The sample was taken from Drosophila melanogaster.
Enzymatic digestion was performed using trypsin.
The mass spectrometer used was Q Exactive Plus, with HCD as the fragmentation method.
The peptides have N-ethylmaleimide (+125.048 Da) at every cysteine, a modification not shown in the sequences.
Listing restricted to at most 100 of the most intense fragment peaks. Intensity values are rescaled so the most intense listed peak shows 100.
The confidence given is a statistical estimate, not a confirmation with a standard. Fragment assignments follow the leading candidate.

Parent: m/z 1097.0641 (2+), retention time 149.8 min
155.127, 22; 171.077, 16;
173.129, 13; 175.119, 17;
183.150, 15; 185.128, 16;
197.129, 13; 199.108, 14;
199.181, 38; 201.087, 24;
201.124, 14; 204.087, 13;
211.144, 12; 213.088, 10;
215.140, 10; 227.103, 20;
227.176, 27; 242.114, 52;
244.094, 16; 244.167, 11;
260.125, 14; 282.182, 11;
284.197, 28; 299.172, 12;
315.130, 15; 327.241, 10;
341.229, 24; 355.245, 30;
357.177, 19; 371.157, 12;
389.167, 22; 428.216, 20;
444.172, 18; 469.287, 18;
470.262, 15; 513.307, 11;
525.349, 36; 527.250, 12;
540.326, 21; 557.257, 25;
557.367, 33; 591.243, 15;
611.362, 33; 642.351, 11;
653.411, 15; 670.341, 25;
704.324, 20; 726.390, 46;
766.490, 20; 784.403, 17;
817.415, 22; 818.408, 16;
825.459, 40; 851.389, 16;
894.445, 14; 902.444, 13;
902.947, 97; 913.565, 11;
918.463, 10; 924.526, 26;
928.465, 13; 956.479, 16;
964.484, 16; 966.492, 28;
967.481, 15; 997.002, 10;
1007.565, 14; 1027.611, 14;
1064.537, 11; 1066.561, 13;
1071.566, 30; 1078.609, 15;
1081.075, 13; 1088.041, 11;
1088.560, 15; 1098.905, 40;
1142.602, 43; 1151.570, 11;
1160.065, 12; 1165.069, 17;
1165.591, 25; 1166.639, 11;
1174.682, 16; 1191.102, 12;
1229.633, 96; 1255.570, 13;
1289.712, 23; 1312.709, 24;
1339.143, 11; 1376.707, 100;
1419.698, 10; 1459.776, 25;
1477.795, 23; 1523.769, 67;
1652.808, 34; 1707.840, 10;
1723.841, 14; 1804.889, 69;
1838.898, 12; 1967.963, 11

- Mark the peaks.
    155.127 y1 +K[Label:13C(6)15N(2)]
  341.229 y3 +SV
  469.287 y4 +Q
  540.326 y5 +A
  611.362 y6 +A
  726.390 y7 +D
  825.459 y8 +V
  924.526 y9 +V
  1071.566 y10 +M[Oxidation]
  1142.602 y11 +A
  1229.633 y12 +S
  1376.707 y13 +F
  1523.769 y14 +F
  1652.808 y15 +E
  1723.841 y16 +A
  227.176 b2 +II
  284.197 b3 +G
  470.262 b5 +AD
  670.341 b7 +AE
  817.415 b8 +F
  964.484 b9 +F
  1007.565 y10-CH4SO
  1078.609 y11-CH4SO
  1312.709 y13-CH4SO
  1459.776 y14-CH4SO
  199.181 a2
  642.351 a7
  1088.041 prec-H2O²⁺
  244.094 int(GAD)
  315.130 int(GADA)
  357.177 int(IGAD)

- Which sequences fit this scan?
  1. IIGADAEFFSAM[Oxidation]VVDAAQSVK[Label:13C(6)15N(2)] - very likely

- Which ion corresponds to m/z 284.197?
  At m/z 284.197: b3, corresponding to the first 3 residues (IIG), charge 1+.

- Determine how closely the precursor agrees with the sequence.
  The error is +10.1 ppm, given a calculated m/z of 1097.0530.

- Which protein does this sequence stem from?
  T-complex protein 1 subunit alpha (CCT1, P12613), residues 163 to 183.